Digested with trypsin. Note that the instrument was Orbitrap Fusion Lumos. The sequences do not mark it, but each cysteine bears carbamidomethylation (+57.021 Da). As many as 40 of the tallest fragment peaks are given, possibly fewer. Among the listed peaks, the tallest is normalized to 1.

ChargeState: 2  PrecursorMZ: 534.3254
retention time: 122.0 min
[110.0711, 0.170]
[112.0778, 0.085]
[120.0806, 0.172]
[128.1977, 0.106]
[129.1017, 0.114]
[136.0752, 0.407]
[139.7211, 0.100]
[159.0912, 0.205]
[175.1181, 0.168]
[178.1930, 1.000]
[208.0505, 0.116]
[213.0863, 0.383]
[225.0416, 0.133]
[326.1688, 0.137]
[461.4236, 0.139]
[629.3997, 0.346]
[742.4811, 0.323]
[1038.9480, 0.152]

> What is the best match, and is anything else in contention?
PDLILEVLR (99%)

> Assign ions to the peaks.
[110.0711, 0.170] ?
[112.0778, 0.085] ?
[120.0806, 0.172] ?
[128.1977, 0.106] ?
[129.1017, 0.114] ?
[136.0752, 0.407] ?
[139.7211, 0.100] ?
[159.0912, 0.205] ?
[175.1181, 0.168] y1
[178.1930, 1.000] ?
[208.0505, 0.116] ?
[213.0863, 0.383] b2
[225.0416, 0.133] ?
[326.1688, 0.137] b3
[461.4236, 0.139] ?
[629.3997, 0.346] y5
[742.4811, 0.323] y6
[1038.9480, 0.152] ?

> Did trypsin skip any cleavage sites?
Zero.

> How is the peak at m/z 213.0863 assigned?
The peak at m/z 213.0863 belongs to b2, i.e. the first 2 residues (PD), charge 1+.

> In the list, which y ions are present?
y1, y5 and y6.